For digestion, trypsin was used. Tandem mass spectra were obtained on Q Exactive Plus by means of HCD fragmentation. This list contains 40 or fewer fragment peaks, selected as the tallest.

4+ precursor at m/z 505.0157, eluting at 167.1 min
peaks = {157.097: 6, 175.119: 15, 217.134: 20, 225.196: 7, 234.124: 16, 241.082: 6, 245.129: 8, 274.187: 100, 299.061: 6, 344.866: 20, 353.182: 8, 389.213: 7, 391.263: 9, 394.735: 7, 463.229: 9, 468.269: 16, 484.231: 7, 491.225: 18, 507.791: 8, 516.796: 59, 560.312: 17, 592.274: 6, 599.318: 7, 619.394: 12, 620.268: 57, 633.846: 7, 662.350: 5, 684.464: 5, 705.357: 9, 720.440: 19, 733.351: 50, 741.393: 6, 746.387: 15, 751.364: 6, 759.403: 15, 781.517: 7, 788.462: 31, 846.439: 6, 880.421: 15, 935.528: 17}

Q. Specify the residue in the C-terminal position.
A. That is arginine (R).

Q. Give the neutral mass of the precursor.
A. In daltons, 2016.034, from (m/z − 1.00728) × 4.

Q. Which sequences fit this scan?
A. EELHELFSPFGTIKDVR
Reliability: 99%

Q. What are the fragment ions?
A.
mz,ion
175.12,y1
217.13,internal PF-CO
241.08,b2-H2O
245.13,internal PF
274.19,y2
344.87,y9^3
389.21,y3
394.74,y7^2
468.27,y8^2
484.23,b8-H2O^2
491.23,b4-H2O
507.79,y9-H2O^2
516.80,y9^2
560.31,y10^2
620.27,b5-H2O
633.85,y11^2
733.35,b6-H2O
751.36,b6
788.46,y7
880.42,b7-H2O
935.53,y8

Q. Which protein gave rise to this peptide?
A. RNA-binding protein 4F (Rnp4F, Q9W4D2), residues 738 to 754.

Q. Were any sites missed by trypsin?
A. The sequence shows 1: after K14.

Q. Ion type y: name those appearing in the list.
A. y1, y2, y3, y7, y8, y9, y10 and y11.